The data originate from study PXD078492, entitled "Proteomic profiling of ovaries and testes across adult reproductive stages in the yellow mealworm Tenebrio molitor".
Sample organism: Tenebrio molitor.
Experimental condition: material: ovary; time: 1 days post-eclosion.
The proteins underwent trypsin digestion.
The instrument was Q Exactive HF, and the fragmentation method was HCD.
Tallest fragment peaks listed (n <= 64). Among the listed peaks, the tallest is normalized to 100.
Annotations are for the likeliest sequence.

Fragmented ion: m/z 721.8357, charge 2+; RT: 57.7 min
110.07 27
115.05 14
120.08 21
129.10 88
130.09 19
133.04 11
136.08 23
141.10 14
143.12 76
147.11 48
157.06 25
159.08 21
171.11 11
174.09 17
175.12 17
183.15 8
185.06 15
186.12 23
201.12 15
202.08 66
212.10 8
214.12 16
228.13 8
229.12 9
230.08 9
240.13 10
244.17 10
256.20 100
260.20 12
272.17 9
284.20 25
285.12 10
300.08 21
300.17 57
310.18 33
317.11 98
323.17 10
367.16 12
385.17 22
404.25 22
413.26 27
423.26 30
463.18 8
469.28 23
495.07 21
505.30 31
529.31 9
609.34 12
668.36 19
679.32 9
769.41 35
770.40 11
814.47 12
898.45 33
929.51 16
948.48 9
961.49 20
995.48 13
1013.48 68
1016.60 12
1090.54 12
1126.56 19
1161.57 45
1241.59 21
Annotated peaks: 129.10 (y1-H2O); 130.09 (y1-NH3); 136.08 (immonium Y); 147.11 (y1); 174.09 (a2); 185.06 (b2-NH3); 202.08 (b2); 260.20 (y2); 300.08 (b3-NH3); 317.11 (b3); 404.25 (y4); 505.30 (y5); 668.36 (y6); 769.41 (y7); 898.45 (y8); 995.48 (y9-H2O); 1013.48 (y9); 1126.56 (y10); 1241.59 (y11)
Assignment: SNDLDETYTGSLK (very strong, 99%)
Molecular formula: C60H95N15O26; Monoisotopic mass: 1441.6573 Da; Protein: Uncharacterized protein (GEV33_011415, A0A8J6HBV1); Protein's organism: Tenebrio molitor; Order not fixed by the main ion series: S1-N2, G10-S11